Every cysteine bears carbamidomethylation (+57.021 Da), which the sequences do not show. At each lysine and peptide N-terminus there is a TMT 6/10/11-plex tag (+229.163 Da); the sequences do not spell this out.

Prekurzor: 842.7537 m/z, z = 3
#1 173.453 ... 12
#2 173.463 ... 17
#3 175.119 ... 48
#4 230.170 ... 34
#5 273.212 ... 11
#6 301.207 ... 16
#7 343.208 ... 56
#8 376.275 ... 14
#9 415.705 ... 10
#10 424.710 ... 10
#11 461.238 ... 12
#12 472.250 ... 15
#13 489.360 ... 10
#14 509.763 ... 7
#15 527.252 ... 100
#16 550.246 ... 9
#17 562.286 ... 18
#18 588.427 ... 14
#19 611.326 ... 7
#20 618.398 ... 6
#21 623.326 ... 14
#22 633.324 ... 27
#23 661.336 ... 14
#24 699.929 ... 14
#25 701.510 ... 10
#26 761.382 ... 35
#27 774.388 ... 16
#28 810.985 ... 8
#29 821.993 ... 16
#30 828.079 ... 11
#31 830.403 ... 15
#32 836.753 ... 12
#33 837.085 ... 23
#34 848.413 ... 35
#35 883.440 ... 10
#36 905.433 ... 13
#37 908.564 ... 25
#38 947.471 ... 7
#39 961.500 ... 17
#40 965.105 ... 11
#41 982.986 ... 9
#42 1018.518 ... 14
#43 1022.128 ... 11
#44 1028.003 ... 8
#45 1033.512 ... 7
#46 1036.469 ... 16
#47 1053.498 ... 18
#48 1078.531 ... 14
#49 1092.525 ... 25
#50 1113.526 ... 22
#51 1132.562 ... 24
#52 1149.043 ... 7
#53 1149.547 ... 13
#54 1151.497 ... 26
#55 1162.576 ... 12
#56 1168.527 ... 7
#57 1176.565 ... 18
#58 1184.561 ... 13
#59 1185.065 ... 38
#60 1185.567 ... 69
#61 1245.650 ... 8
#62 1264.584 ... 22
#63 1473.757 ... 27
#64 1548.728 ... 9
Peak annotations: y8++ (527.252) | y3 (343.208) | y1 (175.119) | b6 (848.413) | b5 (761.382) | cleaved tag (230.170) | b4 (633.324) | b12 (1473.757) | y9-NH3 (1151.497) | b17++ (1092.525) | b9 (1132.562) | precursor-NH3+++ (837.085) | y10-NH3 (1264.584) | y19++ (1113.526) | b3 (562.286) | b19++ (1176.565) | y8 (1053.498) | b7 (961.500) | b1 (301.207) | y6-NH3 (774.388) | y8-NH3 (1036.469) | b6-H2O (830.403) | y4 (472.250) | b8 (1018.518) | y7-NH3 (905.433) | precursor-H2O+++ (836.753) | b2 (461.238) | a1 (273.212) | y15++ (883.440) | y17++ (982.986) | y13-NH3 (1548.728) | b16++ (1028.003) | b10 (1245.650) | y18++ (1033.512) | y5-NH3 (611.326) | y16++ (947.471) | y9 (1168.527)
Leading candidate: ACTAQSLGNLLDMMYREPAR - 99%
Mods: only the fixed ones
Elemental formula: C103[13C]4H177N30[15N]O33S3
Theoretical neutral mass: 2525.2392 Da
Precursor error: +0.0 ppm
Matched intensity: 66%
Bonds covered: 15 of 19
Protein match: Deoxyguanosine kinase, mitochondrial (DGUOK, Q16854)
Location: 86-105
Protein's organism: Homo sapiens
Order taken from the database: M13-R16, P18-A19

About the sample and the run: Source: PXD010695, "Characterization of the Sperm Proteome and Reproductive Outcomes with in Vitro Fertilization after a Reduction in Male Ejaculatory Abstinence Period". Organism(s): Homo sapiens. Sample conditions: material: sperm from semen; clinical group: normal. The protease here was trypsin. Spectra were acquired by HCD fragmentation; the instrument was Orbitrap Fusion.